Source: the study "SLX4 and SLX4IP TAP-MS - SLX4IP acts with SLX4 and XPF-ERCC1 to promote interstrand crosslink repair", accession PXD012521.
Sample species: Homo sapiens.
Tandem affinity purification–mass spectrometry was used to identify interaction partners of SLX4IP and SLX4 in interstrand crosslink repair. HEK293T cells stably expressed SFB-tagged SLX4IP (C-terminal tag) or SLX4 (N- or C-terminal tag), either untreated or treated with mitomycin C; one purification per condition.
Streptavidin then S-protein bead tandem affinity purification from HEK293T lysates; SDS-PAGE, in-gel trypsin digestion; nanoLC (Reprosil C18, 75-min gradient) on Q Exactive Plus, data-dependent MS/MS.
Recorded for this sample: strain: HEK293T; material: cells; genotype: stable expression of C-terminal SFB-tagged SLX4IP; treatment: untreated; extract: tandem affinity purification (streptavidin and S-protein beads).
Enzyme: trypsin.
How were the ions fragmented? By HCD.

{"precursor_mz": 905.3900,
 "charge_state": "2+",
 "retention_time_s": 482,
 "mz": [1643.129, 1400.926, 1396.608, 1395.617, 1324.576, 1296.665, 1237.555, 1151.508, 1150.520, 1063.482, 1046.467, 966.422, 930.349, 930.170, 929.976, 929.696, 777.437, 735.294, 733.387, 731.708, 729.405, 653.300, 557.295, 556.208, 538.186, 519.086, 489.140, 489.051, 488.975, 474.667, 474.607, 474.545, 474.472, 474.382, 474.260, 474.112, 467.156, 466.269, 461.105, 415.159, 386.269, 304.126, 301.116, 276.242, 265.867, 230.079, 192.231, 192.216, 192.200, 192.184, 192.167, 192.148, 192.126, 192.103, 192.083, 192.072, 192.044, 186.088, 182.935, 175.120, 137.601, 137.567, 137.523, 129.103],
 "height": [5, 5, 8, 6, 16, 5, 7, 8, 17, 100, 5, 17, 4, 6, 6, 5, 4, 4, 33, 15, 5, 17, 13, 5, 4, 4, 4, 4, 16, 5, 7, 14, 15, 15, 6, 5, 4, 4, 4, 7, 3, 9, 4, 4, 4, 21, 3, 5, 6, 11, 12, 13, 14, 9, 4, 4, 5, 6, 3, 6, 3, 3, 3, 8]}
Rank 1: NDGQASSSPPSESM(diox)GQAK (0.40)
Observed mass: 1808.765 Da
Peak assignments: 129.103 (y(1)-H2O); 230.079 (b(2)); 301.116 (DGQ internal); 415.159 (b(4)); 556.208 (b(6)-NH3); 653.300 (y(6)); 966.422 (y(9)); 1046.467 (y(10)-NH3); 1063.482 (y(10)); 1150.520 (y(11)); 1237.555 (y(12)); 1324.576 (y(13)); 1395.617 (y(14))